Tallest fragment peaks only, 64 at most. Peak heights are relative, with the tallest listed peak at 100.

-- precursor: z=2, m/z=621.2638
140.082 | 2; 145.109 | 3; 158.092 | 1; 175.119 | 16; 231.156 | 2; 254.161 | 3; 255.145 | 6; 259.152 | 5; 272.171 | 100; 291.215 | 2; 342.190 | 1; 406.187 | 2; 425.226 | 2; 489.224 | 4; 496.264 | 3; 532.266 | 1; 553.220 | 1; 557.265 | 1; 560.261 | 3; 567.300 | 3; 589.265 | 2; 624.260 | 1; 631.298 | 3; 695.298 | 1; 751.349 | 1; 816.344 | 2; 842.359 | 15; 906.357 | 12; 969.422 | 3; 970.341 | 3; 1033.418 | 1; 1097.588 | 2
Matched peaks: y2 272.171 | y1 175.119 | b7-CH4SO 906.357 | y2-NH3 255.145 | b1 259.152 | b3-CH4SO 489.224 | b4-CH4SO 560.261 | b5-CH4SO 631.298 | y2-H2O 254.161 | cleaved tag 145.109 | b2 406.187 | a1 231.156 | p-CH4SO++ 589.265 | b4 624.260 | y1-NH3 158.092 | b2-CH4SO 342.190 | b3 553.220 | b5 695.298
Suggested sequence: (itraq4)-NM(ox)M(ox)AAC(cam)DPR (99%)
Monoisotopic mass: 1240.5120 Da
Mass error: +0.8 ppm
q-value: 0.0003
Stretches of unproven order: C6-D7

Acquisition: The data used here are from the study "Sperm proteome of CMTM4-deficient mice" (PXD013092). The specimen is from Mus musculus. Peptides were generated by digestion with trypsin. The mass spectrometer was Q Exactive.